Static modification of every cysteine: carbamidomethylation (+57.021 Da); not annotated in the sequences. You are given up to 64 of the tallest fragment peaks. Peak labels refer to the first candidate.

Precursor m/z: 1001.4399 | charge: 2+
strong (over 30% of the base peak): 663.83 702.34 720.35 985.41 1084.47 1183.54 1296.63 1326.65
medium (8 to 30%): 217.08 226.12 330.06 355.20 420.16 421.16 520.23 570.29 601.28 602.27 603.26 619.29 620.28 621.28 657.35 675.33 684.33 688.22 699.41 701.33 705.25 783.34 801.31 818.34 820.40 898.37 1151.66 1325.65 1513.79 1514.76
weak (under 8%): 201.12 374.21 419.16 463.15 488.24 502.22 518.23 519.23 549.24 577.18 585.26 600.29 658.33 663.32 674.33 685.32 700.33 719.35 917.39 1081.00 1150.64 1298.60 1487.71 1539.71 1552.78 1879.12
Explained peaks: {"549.24": "y4", "620.28": "y5 +A", "783.34": "y6 +Y", "898.37": "y7 +D", "985.41": "y8 +S", "1084.47": "y9 +V", "1183.54": "y10 +V", "1296.63": "y11 +I", "217.08": "b2 +TD", "463.15": "b4 +MD", "705.25": "b6 +NQ", "818.34": "b7 +I", "602.27": "y5-H2O", "603.26": "y5-NH3", "688.22": "b6-NH3", "801.31": "b7-NH3"}
What it could be:
  TDMDNQIVVSDYAQMDR selected as M+1	0.90
Mods: none
Molecular formula: C81H129N23O32S2
Monoisotopic mass: 1999.8615 Da
Explained intensity: 44%
Backbone bonds with an ion: 10 of 16
From protein: T-complex protein 1 subunit delta (CCT4, P50991)
Protein positions: 258-274
Species: Homo sapiens

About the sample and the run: The sample was obtained from Homo sapiens. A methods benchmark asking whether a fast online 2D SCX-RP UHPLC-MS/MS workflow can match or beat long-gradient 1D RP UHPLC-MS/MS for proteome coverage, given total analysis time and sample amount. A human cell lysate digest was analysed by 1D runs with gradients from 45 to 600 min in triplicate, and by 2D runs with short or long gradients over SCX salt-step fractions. Recorded for this sample: material: cell lysate tryptic digest; method: 1D RP UHPLC-MS/MS, 480 min gradient. enzyme=trypsin. Fragmentation method: HCD.